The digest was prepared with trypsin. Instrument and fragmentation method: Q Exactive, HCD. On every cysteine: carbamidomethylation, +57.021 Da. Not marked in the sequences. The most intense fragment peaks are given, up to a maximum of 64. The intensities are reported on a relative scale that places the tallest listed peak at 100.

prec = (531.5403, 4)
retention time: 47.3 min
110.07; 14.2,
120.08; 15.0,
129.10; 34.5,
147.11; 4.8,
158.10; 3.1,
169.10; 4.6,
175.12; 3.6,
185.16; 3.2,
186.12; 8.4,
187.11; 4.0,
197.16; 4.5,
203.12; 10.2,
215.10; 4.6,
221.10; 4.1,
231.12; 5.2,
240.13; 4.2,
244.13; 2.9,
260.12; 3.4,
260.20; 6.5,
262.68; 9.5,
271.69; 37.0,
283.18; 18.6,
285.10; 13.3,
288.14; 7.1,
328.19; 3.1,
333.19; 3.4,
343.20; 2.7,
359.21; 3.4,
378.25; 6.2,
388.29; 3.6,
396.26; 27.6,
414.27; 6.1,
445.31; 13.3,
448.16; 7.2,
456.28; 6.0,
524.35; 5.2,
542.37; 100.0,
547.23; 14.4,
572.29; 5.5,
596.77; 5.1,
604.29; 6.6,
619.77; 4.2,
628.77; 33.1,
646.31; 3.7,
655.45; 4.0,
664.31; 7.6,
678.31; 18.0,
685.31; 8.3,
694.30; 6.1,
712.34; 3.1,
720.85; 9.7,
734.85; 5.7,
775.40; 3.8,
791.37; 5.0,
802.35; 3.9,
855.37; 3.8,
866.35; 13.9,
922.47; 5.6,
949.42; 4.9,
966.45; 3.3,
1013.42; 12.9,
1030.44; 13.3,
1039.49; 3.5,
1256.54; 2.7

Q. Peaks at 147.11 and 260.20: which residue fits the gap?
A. Gap 113.09: leucine or isoleucine (L/I), residue mass 113.08.

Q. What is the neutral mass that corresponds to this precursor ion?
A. That works out to 2122.132 Da: (m/z − 1.00728) × 4.

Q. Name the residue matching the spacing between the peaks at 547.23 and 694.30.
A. A residue mass of 147.07, that of phenylalanine (F), matches the observed gap of 147.07.

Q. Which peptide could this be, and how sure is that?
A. HM(+15.99)YVFGDFKDVLIPGKLK [99%]

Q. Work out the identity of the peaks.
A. immonium H at 110.07, immonium F at 120.08, y1-H2O at 129.10, y1 at 147.11, internal GK at 186.12, internal DV-CO at 187.11, internal DV at 215.10, b2-CH4SO at 221.10, internal KD at 244.13, y2 at 260.20, y5++ at 271.69, internal PGK at 283.18, b2 at 285.10, internal DVL at 328.19, internal KDV at 343.20, y3 at 388.29, internal IPGK at 396.26, y4 at 445.31, b3 at 448.16, internal KDVL at 456.28, y5 at 542.37, b4 at 547.23, b10-H2O++ at 619.77, b10++ at 628.77, y6 at 655.45, b11++ at 678.31, b5 at 694.30, b12++ at 734.85, b7-CH4SO at 802.35, b7 at 866.35, b8-CH4SO at 949.42, b8 at 1013.42, b10 at 1256.54

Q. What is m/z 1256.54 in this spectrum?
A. m/z 1256.54, ion b10, the first 10 residues (HMYVFGDFKD), charge 1+.